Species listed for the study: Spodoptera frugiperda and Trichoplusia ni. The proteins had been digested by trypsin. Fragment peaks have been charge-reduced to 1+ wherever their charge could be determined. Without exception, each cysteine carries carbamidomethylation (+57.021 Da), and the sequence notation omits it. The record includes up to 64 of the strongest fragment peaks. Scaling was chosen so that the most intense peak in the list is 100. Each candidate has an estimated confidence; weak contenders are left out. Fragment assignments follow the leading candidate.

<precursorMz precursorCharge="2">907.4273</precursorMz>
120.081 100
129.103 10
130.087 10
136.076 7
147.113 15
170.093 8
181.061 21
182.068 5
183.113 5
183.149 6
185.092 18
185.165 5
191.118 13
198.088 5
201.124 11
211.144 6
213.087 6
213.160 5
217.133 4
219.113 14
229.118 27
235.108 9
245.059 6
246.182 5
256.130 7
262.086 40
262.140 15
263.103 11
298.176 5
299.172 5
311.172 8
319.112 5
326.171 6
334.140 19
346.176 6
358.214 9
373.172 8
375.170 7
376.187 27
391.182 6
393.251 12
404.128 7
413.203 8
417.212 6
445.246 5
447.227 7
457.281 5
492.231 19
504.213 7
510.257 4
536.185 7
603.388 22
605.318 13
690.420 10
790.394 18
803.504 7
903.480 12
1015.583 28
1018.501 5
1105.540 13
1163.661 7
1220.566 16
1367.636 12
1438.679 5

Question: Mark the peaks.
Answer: y1 +K = 147.113; y2 +D = 262.140; y3 +E = 391.182; y4 +T = 492.231; y5 +L = 605.318; y7 +GQ = 790.394; y8 +L = 903.480; y9 +D = 1018.501; y10 +S = 1105.540; y11 +D = 1220.566; y12 +F = 1367.636; y13 +A = 1438.679; b2 +LD = 229.118; b3 +F = 376.187; b4 +A = 447.227; y1-H2O = 129.103; y1-NH3 = 130.087; y3-H2O = 373.172; a2 = 201.124; internal FA-CO = 191.118; internal FA = 219.113; internal DF-CO = 235.108; internal DF = 263.103; internal LGQ = 299.172; internal DFA = 334.140; imm. F = 120.081

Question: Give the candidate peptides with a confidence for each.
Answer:
* LDFAFDSDLGQLTEDK | very high, 99%

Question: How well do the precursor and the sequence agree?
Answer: m/z (calc) = 907.4282; error = -1.0 ppm.